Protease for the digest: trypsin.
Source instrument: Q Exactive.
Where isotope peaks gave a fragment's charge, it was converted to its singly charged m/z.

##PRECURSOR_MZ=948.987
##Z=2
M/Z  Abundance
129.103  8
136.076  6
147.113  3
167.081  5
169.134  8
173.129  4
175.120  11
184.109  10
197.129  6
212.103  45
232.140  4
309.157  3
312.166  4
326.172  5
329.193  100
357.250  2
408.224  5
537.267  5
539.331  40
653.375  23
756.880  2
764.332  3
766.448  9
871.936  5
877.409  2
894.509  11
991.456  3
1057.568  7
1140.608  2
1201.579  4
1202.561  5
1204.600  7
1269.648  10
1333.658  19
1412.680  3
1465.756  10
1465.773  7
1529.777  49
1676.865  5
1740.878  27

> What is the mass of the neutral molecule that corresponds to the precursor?
Multiplying (m/z − 1.00728) by 2 gives a neutral mass of 1895.959 Da.

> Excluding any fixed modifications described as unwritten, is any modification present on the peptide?
Yes, report oxidation on M8.

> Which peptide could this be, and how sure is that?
{"GVPNPVEM[Oxidation]YQLNPIPGR": "confident, 99%"}

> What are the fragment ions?
- 129.103: a2
- 136.076: Y immonium
- 169.134: internal VP-CO
- 175.120: y1
- 184.109: internal PN-CO
- 197.129: internal VP
- 212.103: internal PN
- 232.140: y2
- 309.157: internal PNP
- 312.166: y3-NH3
- 326.172: internal PVE
- 329.193: y3
- 408.224: internal VPNP
- 537.267: internal PNPVE
- 539.331: y5
- 653.375: y6
- 756.880: y13-NH3^2+
- 764.332: internal PVEM[Oxidation]YQ
- 766.448: y7
- 894.509: y8
- 1057.568: y9
- 1140.608: y10-CH4SO
- 1204.600: y10
- 1333.658: y11
- 1465.773: y13-CH4SO
- 1529.777: y13
- 1676.865: y15-CH4SO
- 1740.878: y15